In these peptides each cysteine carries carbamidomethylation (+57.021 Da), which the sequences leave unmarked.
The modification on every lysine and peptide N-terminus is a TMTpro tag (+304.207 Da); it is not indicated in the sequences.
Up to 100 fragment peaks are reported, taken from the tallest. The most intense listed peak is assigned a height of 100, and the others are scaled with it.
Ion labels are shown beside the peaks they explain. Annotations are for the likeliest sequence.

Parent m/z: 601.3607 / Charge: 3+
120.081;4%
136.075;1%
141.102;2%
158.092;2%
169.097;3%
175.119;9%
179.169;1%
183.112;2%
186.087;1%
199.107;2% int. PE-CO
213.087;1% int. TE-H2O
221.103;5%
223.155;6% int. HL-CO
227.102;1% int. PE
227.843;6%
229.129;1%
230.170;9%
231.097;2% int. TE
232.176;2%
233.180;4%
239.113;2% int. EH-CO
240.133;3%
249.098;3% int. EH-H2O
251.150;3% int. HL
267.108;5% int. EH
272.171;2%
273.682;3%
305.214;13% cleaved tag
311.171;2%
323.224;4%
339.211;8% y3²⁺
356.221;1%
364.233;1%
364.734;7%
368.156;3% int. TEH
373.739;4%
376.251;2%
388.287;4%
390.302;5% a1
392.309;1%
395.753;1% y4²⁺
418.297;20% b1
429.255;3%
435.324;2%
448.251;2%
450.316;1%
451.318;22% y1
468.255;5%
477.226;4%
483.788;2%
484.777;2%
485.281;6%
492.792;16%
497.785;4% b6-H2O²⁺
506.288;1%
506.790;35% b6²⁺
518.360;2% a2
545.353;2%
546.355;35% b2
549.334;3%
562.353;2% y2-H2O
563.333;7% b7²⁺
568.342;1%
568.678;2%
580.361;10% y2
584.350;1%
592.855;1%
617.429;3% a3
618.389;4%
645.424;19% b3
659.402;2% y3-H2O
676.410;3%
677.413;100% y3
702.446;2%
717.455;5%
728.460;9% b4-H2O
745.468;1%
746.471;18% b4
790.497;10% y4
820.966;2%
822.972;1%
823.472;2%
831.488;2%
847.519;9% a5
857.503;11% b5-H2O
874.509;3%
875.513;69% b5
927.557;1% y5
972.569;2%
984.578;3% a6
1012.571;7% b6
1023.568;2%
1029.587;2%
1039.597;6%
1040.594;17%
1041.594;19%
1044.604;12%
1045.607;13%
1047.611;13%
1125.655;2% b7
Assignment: LQVTEHLPEK
Confidence: 0.99
Alternatives: -
Modified residues: only the fixed ones | Elemental formula: C69[13C]14H138N16[15N]4O23 | Explained intensity: 64% | Backbone bonds with an ion: 9 of 9 | Taxon: Homo sapiens | Order taken from the database: none

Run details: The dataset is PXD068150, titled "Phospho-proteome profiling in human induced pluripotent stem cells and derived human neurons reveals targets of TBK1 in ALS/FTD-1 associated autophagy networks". The sample originates from Homo sapiens. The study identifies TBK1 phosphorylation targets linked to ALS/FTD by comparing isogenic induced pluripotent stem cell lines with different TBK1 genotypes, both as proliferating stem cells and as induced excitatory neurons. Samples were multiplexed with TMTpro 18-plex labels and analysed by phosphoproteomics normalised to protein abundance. The proteins had been digested by trypsin. Fragmentation method: HCD.